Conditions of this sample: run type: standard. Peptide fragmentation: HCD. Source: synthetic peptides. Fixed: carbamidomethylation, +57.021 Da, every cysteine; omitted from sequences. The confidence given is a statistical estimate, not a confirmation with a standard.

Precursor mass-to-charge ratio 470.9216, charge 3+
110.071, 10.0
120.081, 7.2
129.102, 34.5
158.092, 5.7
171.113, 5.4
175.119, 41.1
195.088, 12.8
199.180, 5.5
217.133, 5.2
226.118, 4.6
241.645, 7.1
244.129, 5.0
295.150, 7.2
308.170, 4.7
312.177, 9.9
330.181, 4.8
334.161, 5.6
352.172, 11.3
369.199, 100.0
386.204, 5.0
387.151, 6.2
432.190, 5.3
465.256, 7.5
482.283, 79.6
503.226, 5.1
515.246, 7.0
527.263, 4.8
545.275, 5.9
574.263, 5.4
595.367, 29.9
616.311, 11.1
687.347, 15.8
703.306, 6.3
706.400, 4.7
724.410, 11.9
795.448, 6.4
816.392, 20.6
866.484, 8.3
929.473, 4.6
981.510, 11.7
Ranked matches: {"LGMKDAAELLGHR": 0.99}
Modifications: none; Molecular formula: C60H103N19O18S; Calculated mass: 1409.7449 Da; Matched intensity: 83%; Backbone bonds with an ion: 10 of 12; Measured neutral mass: 1409.743 Da; Residues whose order the peaks leave open: L1-G2, M3-K4
Ions assigned: [(110.071, "immonium H"), (158.092, "y1-NH3"), (171.113, "b2"), (175.119, "y1"), (195.088, "internal GH"), (241.645, "y4++"), (244.129, "internal KD"), (295.150, "y2-NH3"), (308.170, "internal LGH"), (312.177, "y2"), (352.172, "y3-NH3"), (369.199, "y3"), (386.204, "internal KDAA"), (387.151, "internal DAAE"), (432.190, "internal GMKD"), (465.256, "y4-NH3"), (482.283, "y4"), (527.263, "b5-H2O"), (545.275, "b5"), (595.367, "y5"), (616.311, "b6"), (687.347, "b7"), (706.400, "y6-H2O"), (724.410, "y6"), (795.448, "y7"), (816.392, "b8"), (866.484, "y8"), (929.473, "b9"), (981.510, "y9")]